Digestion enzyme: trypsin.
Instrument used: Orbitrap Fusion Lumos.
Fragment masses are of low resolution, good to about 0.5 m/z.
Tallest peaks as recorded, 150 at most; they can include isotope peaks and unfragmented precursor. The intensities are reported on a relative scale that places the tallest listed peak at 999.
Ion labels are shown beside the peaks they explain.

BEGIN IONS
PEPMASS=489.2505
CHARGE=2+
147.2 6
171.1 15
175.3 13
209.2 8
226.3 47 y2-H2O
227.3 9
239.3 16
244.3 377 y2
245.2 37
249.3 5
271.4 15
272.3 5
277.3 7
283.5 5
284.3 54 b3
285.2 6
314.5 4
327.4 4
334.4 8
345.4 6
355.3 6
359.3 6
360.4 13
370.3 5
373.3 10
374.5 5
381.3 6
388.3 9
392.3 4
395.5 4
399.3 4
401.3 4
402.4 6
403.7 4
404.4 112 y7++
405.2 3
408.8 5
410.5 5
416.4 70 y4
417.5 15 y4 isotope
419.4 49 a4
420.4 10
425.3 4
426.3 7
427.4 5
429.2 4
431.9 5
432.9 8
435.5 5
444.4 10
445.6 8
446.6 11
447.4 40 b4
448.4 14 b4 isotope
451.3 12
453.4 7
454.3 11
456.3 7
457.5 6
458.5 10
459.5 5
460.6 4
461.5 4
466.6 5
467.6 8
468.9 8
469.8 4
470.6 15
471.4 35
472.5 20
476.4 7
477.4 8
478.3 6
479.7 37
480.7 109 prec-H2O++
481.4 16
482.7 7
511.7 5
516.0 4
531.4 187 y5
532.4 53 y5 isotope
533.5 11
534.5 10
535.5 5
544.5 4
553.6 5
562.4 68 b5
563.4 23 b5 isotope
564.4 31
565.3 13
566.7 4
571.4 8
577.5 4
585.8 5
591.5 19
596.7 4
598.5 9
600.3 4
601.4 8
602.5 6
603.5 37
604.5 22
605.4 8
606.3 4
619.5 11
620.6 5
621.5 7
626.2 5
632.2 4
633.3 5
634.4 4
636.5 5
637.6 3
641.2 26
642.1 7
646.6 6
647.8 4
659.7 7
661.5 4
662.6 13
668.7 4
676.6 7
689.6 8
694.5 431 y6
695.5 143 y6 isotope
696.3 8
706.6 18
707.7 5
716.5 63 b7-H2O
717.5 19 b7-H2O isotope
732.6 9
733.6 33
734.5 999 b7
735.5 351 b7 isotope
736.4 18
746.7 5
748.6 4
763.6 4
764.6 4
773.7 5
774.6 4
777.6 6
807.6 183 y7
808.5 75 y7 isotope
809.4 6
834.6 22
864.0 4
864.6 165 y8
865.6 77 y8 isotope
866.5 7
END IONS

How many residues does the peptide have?
9 residues long.

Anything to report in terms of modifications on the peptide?
The answer is no.

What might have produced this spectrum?
LGLYDGDPK
Confidence in the match: confident

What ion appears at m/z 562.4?
The annotation at m/z 562.4 is b5, which stands for the first 5 residues (LGLYD), charge 1+.

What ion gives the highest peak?
m/z 734.5 = b7; the first 7 residues (LGLYDGD), charge 1+.